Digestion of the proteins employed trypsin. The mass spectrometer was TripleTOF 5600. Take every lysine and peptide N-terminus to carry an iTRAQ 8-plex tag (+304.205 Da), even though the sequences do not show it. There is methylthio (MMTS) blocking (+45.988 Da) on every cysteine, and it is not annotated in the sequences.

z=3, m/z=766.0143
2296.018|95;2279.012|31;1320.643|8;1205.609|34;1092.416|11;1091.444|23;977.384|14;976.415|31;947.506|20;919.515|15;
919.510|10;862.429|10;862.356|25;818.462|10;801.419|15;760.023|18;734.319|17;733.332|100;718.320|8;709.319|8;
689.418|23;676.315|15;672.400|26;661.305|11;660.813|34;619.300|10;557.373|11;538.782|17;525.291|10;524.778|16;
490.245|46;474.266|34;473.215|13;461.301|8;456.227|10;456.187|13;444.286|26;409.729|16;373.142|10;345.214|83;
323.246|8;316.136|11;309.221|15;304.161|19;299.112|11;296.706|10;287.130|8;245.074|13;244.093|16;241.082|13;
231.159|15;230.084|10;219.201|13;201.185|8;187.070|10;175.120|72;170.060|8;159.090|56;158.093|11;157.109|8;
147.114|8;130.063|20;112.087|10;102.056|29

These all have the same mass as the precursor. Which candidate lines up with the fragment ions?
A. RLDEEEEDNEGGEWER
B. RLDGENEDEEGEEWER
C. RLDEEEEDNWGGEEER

A (RLDEEEEDNEGGEWER). Series b and y, matched ions: 19 for A, 6 for B and 16 for C.

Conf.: very strong
Ion assignments:
175.120 y1
304.161 y2
490.245 y3
676.315 y5
733.332 y6
862.356 y7
976.415 y8
1091.444 y9
231.159 b1^2+
689.418 b3
345.214 b3^2+
818.462 b4
409.729 b4^2+
947.506 b5
474.266 b5^2+
538.782 b6^2+
1205.609 b7
1320.643 b8
660.813 b8^2+
157.109 y1-H2O
158.093 y1-NH3
287.130 y2-NH3
473.215 y3-NH3
557.373 b2-NH3
672.400 b3-NH3
709.319 b9-NH3^2+
919.515 a5
760.023 parent-H2O^3+
187.070 internal EG
244.093 internal NE
102.056 E immonium
112.087 R-NH3 immonium
159.090 W immonium